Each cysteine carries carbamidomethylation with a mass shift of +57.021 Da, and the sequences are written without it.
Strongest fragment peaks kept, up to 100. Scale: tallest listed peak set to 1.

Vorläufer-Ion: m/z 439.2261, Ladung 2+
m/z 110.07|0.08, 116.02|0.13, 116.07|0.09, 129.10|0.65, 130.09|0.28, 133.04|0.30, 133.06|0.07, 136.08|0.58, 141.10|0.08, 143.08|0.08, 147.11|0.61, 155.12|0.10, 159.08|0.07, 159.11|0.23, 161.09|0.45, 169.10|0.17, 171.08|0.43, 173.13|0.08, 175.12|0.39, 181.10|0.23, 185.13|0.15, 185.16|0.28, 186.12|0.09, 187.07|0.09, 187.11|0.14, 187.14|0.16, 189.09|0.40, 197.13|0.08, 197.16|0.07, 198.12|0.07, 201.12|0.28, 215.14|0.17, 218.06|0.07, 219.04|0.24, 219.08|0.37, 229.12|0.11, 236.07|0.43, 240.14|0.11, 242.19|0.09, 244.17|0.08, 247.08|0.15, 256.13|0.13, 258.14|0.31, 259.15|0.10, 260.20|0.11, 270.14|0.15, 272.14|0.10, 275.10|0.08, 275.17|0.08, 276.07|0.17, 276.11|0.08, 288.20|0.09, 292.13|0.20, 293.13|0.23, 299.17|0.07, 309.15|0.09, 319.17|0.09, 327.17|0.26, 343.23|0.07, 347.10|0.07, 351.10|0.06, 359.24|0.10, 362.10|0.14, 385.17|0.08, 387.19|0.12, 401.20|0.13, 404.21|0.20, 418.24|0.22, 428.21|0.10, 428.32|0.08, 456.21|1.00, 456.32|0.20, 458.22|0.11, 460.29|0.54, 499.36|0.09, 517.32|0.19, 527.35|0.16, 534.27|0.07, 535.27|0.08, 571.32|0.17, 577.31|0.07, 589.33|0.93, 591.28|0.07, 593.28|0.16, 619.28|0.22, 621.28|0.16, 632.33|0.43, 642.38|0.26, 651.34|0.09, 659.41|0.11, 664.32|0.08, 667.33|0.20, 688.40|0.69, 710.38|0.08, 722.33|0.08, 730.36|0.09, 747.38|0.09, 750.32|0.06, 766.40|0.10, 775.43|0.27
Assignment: KITIADCG
Assignment confidence: tentative
Neutral mass: 876.438 Da
Explained peaks:
236.07 y2
351.10 y3
242.19 b2
343.23 b3
456.32 b4
527.35 b5
642.38 b6
218.06 y2-18
428.32 a4
499.36 a5
133.04 immonium C(cam)

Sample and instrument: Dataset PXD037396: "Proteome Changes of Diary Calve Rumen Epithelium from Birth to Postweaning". Source species: Bos taurus. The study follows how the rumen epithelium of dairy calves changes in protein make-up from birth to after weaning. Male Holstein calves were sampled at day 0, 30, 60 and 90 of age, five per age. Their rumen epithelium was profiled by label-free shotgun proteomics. Experimental condition: strain: Holstein; material: rumen epithelium. Proteolysis was carried out with trypsin. Instrument = Q Exactive HF; fragmentation = HCD.